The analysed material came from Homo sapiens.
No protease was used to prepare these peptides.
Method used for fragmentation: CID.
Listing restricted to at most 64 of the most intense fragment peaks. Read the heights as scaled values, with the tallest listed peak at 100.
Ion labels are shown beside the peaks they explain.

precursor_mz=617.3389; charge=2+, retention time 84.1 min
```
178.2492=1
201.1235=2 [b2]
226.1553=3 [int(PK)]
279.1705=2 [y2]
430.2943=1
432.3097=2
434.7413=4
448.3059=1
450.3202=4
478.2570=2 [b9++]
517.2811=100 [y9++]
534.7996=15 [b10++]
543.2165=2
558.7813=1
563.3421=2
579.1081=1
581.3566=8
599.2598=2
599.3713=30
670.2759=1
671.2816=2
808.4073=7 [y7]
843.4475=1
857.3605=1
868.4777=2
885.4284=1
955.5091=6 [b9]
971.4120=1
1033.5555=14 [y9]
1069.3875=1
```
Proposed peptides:
- SLPKPPFGMLF: 0.90
Modified residues: none; Mass error: +0.4 ppm; Explained intensity: 68%; Bond coverage: 4 of 10; Source protein: Zinc finger protein 281 (ZNF281, Q9Y2X9); Residues: 731-741; Residues whose order the peaks leave open: S1-L2, P3-K4, P5-M9